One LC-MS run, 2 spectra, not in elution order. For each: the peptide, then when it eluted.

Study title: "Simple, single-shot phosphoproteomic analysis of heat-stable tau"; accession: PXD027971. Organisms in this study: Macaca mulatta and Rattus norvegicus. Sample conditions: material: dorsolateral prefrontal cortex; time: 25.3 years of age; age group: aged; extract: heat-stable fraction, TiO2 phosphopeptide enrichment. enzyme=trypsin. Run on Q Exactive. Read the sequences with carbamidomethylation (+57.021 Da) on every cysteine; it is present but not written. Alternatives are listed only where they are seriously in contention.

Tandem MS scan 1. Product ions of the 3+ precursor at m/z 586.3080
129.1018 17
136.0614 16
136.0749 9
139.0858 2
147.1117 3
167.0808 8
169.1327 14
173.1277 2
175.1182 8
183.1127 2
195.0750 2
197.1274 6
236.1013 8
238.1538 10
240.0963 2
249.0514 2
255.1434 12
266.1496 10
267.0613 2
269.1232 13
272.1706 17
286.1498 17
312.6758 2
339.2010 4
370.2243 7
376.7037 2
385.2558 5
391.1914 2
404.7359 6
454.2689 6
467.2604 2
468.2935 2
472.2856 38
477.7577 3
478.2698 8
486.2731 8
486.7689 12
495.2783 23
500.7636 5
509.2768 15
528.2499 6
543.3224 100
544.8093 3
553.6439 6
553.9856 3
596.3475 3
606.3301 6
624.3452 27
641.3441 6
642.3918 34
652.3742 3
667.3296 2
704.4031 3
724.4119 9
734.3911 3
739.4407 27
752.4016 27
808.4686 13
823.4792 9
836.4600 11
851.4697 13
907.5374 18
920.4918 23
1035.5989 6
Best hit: ERPLQQVS[+79.9663]PVASIPR, secure
Annotation: [(175.1182, "y1"), (272.1706, "y2"), (385.2558, "y3"), (472.2856, "y4"), (543.3224, "y5"), (642.3918, "y6"), (739.4407, "y7"), (370.2243, "y7++"), (286.1498, "b2"), (624.3452, "b5"), (312.6758, "b5++"), (752.4016, "b6"), (376.7037, "b6++"), (851.4697, "b7"), (255.1434, "y2-NH3"), (808.4686, "y8-H3PO4"), (404.7359, "y8-H3PO4++"), (907.5374, "y9-H3PO4"), (1035.5989, "y10-H3PO4"), (269.1232, "b2-NH3"), (478.2698, "b4-H2O"), (606.3301, "b5-H2O"), (734.3911, "b6-H2O"), (920.4918, "b8-H3PO4"), (509.2768, "b9-H3PO4++"), (596.3475, "a5"), (724.4119, "a6"), (823.4792, "a7"), (553.6439, "prec-H3PO4+++"), (169.1327, "internal PV-CO"), (197.1274, "internal PV"), (339.2010, "internal PLQ"), (467.2604, "internal PLQQ")]
RT: 91.5 min

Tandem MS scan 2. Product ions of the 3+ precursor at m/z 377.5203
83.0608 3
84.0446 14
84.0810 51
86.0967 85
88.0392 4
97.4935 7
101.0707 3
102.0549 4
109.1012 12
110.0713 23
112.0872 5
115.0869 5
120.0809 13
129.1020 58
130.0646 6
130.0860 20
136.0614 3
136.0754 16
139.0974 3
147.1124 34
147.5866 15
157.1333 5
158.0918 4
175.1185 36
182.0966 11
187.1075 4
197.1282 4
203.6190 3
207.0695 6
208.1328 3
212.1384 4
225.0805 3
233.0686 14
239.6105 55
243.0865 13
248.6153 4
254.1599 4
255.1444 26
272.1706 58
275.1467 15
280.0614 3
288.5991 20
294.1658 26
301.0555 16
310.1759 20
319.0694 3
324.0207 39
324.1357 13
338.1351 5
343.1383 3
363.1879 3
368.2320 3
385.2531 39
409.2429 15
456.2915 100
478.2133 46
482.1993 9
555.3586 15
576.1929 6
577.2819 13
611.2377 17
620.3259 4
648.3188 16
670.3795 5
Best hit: RHS[+79.9663]DVALPR, secure
Annotation: [(175.1185, "y1"), (272.1706, "y2"), (385.2531, "y3"), (456.2915, "y4"), (555.3586, "y5"), (670.3795, "y6"), (294.1658, "b2"), (147.5866, "b2++"), (576.1929, "b4"), (288.5991, "b4++"), (338.1351, "b5++"), (158.0918, "y1-NH3"), (254.1599, "y2-H2O"), (255.1444, "y2-NH3"), (368.2320, "y3-NH3"), (363.1879, "b3-H3PO4"), (182.0966, "b3-H3PO4++"), (478.2133, "b4-H3PO4"), (239.6105, "b4-H3PO4++"), (577.2819, "b5-H3PO4"), (648.3188, "b6-H3PO4"), (86.0967, "L/I immonium"), (88.0392, "D immonium"), (110.0713, "H immonium"), (112.0872, "R-NH3 immonium")]
RT: 57.4 min